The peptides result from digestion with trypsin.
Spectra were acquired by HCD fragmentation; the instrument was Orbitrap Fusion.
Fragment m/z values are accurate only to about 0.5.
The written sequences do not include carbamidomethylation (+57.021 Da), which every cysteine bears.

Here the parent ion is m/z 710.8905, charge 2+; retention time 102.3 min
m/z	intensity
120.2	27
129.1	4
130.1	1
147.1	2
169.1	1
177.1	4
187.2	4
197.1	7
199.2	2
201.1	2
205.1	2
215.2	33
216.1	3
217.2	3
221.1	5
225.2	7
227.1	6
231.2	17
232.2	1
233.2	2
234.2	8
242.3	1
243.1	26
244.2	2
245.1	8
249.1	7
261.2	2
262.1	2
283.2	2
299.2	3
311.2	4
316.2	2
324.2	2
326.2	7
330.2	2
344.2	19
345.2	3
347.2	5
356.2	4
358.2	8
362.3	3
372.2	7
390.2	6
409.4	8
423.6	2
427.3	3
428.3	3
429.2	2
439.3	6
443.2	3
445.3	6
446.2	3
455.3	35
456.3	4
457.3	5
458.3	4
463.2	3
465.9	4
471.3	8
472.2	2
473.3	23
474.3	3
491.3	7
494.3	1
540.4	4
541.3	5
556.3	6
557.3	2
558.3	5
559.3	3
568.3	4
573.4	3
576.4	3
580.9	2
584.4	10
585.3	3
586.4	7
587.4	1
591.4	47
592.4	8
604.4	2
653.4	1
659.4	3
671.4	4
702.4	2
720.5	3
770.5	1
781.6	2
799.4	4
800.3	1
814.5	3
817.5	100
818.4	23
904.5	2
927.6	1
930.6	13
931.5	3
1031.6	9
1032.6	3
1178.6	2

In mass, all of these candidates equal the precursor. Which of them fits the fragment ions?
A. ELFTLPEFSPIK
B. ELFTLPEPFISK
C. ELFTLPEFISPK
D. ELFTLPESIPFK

The answer is B. For the b and y ions, the match counts are 13 for A, 17 for B, 14 for C and 13 for D.

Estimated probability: 99%
Fragment ions: y1 +K (147.1), y2 +S (234.2), y3 +I (347.2), y4 +F (494.3), y5 +P (591.4), y6 +E (720.5), y7 +P (817.5), y7++ (409.4), y8 +L (930.6), y9 +T (1031.6), b2 +EL (243.1), b3 +F (390.2), b4 +T (491.3), b5 +L (604.4), y1-H2O (129.1), y3-NH3 (330.2), y5-H2O (573.4), y7-H2O (799.4), b2-H2O (225.2), b3-H2O (372.2), b4-H2O (473.3), b5-H2O (586.4), a2 (215.2), a3 (362.3), a4 (463.2), a5 (576.4), Imm-F (120.2), b5-H2O 13C (587.4), y5 13C (592.4), y7-H2O 13C (800.3), y7 13C (818.4), y8 13C (931.5), y9 13C (1032.6)